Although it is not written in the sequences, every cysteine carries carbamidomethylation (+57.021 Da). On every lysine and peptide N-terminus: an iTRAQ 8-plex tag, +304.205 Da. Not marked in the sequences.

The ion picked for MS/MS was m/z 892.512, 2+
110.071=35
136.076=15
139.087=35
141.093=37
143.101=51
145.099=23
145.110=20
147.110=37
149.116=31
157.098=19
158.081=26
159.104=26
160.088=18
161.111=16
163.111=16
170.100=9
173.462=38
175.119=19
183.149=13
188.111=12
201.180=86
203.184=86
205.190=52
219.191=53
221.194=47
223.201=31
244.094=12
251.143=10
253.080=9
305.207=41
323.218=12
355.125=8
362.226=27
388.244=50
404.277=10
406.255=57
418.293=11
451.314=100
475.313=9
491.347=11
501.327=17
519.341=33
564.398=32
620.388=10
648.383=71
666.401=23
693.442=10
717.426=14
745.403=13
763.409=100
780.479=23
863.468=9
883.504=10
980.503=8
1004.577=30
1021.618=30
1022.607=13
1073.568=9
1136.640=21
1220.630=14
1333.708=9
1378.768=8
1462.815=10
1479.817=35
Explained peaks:
- 406.255: b1
- 451.314: y1
- 491.347: a2
- 501.327: b2-18
- 519.341: b2
- 564.398: y2
- 620.388: a3
- 648.383: b3
- 693.442: y3
- 745.403: b4-18
- 763.409: b4
- 780.479: y4
- 883.504: precursor-18^2
- 1004.577: y6-17
- 1021.618: y6
- 1073.568: b7-18
- 1136.640: y7
- 1220.630: b8
- 1333.708: b9
- 1378.768: y9
Best hit: TLEDQLSELK
Match confidence: 0.99
Other candidates: none
Modifications: only the fixed ones | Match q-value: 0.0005 | Residues the ladder does not order: Q5-L6

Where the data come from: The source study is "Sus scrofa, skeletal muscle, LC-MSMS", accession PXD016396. The analysed material came from Sus scrofa domesticus. Conditions of this sample: run type: fraction series; strain: Duroc x Landrace x Large White crossbred; material: longissimus dorsi skeletal muscle; multiplexed diets: control (1.31% lysine), lysine deficiency (0.83% lysine), lysine rescue, pooled reference; fraction: 10. Digested with trypsin. Note that the data were acquired on Orbitrap Fusion with HCD fragmentation.